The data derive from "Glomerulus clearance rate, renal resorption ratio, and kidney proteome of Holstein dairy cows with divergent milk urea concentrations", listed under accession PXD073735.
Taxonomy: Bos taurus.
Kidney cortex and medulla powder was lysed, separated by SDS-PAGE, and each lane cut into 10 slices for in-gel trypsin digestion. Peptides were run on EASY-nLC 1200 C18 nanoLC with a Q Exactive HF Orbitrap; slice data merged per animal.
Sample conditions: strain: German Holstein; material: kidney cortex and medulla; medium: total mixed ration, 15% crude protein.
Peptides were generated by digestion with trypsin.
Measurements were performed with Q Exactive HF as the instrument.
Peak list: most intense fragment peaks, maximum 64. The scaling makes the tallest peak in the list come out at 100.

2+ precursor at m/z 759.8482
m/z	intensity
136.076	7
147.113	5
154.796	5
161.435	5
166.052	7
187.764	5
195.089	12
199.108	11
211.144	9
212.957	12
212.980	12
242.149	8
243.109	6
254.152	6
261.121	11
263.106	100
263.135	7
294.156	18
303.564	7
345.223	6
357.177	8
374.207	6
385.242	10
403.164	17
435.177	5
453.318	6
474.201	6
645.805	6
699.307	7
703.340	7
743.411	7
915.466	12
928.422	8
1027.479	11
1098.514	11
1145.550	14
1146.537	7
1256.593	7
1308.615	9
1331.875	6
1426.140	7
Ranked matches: {"GHVFEETQVAGTPM[Oxidation]": "99%"}
Mods: oxidation on M14
Elemental formula: C65H99N17O23S
Theoretical neutral mass: 1517.6820 Da
Source protein: Elongation factor 2 (EEF2, Q3SYU2)
Residues: 768-781
Termini: one end was not made by the enzyme
Order taken from the database: G1-H2, F4-E6, T7-Q8, G11-T12
Fragment matches:
- 263.106: y2
- 294.156: b3
- 403.164: y4-H2O
- 195.089: b2
- 199.108: y2-CH4SO
- 1027.479: b9
- 1098.514: b10
- 928.422: b8
- 357.177: y4-CH4SO
- 699.307: b6
- 166.052: y1
- 1256.593: b12
- 474.201: y5-H2O